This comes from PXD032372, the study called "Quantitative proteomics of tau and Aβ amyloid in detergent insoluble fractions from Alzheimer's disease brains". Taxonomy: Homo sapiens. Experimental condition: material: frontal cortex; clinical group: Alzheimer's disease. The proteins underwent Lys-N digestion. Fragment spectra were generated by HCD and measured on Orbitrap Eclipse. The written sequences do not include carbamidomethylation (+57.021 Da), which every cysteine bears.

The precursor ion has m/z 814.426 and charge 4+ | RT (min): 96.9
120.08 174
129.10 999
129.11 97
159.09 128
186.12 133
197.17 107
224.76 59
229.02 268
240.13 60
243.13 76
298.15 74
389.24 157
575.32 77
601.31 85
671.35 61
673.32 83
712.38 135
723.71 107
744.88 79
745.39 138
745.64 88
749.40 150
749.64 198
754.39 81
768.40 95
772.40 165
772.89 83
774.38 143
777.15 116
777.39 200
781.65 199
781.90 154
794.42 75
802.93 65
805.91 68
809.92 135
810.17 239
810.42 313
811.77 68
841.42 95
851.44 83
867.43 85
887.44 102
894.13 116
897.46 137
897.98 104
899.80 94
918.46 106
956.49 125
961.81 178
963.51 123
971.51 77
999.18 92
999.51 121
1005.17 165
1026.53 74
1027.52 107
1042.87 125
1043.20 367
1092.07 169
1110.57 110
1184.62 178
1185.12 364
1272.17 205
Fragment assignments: 389.24 = y3 +KEL; 575.32 = y4 +W; 712.38 = y5 +H; 841.42 = y6 +E; 1092.07 = y17²⁺; 1184.62 = y19²⁺ +GK; 1005.17 = y25³⁺; 1042.87 = y26³⁺ +L; 673.32 = b6; 887.44 = b8 +TI; 601.31 = b11²⁺ +GKE; 772.40 = b20³⁺; 1272.17 = b22²⁺ +VE; 894.13 = b23³⁺ +H; 243.13 = y2-H2O; 897.46 = y14-H2O²⁺; 897.98 = y14-NH3²⁺; 777.39 = b14-H2O²⁺; 809.92 = precursor-H2O⁴⁺; 810.17 = precursor-NH3⁴⁺; 120.08 = imm F; 129.11 = imm R; 159.09 = imm W; 810.42 = precursor-NH3⁴⁺ M+1; 1043.20 = y26³⁺ M+1; 1185.12 = y19²⁺ M+1
Leading candidate: KLSDDNTIGKEEIQQRLAQFVEHWKEL
Chance of being right: 90%
Other contenders: nothing close
PTMs: none; Monoisotopic mass: 3253.6731 Da; Matched intensity: 45%; Taxon: Homo sapiens